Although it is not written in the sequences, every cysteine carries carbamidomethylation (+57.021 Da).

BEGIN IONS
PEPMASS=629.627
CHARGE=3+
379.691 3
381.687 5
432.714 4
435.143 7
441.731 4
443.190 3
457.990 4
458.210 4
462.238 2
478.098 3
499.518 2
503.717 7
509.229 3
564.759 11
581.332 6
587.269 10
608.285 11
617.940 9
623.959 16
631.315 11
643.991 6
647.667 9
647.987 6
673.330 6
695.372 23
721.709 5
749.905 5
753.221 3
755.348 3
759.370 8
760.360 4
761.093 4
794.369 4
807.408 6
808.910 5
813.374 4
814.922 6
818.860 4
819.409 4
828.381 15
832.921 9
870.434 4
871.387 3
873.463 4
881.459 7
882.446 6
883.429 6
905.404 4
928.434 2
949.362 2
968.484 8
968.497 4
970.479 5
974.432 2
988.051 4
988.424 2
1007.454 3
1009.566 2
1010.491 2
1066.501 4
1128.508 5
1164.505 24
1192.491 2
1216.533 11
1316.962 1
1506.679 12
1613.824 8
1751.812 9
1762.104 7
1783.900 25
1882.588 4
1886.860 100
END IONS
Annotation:
ion	m/z
y4	581.332
y5 +N	695.372
y6 +W	881.459
y7 +S	968.484
y8 +C	1128.508
y8 2+	564.759
y9 2+ +S	608.285
b7	759.370
b9 2+ +CS	503.717
b10 +W	1192.491
b12 +NK[+72.0211]	1506.679
y6-NH3 2+	432.714
b9-H2O	988.424
b13-NH3 2+	818.860
a10	1164.505
parent-NH3 3+	623.959
parent	1886.860
int(NK[+72.0211]F)	462.238
Peptide candidates:
* IRDESASCSWNK[+72.0211]FSK (65%)
* IRDESASCSWNKFSK[+72.0211] (25%)
Too few site-determining ions to place the modification firmly.
From protein: Xylulose kinase (Xylb, Q3TNA1)
Species: Mus musculus
Neutral mass: 1885.859 Da

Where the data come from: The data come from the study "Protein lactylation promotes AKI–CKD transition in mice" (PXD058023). The sample material stems from Mus musculus. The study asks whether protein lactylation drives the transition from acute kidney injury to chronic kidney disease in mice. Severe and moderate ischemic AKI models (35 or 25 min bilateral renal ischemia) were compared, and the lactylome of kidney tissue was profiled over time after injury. Sample details: material: kidney. Proteolytic enzyme: trypsin. Spectrometer: timsTOF Pro. Fragment peaks have been charge-reduced to 1+ wherever their charge could be determined.